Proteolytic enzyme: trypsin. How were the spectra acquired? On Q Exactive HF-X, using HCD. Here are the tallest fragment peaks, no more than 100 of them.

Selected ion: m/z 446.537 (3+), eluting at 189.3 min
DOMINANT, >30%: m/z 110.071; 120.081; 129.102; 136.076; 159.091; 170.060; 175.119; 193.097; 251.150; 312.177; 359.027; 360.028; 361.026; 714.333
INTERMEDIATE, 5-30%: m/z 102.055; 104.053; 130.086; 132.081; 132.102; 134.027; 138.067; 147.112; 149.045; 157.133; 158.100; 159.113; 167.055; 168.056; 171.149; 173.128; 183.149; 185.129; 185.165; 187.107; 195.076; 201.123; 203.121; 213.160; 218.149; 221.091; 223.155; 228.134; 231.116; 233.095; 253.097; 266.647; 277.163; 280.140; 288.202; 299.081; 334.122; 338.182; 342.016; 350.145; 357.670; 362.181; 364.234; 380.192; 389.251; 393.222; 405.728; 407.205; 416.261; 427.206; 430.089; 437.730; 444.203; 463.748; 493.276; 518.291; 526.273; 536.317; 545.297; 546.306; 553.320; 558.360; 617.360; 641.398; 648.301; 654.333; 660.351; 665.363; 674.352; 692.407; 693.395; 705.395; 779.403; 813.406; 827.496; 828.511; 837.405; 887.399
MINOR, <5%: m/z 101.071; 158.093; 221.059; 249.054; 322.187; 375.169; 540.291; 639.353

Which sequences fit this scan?
GYMVSC(+58.01)LVDHR (very high, 99%)

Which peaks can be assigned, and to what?
104.05  imm(M)
110.07  imm(H)
136.08  imm(Y)
158.09  y1-NH3
175.12  y1
193.10  a2
221.09  b2
312.18  y2
334.12  b3-H2O
427.21  y3
444.20  y7++
526.27  y4
639.35  y5
887.40  y7
Likely interfering peptide: AAHIFNEALVC(+58.01)HQIR [z=4] - b3 280.14, y2 288.20, b4 393.22, y3 416.26, b5 540.29, y4 553.32, b6 654.33, y5 714.33, y6 813.41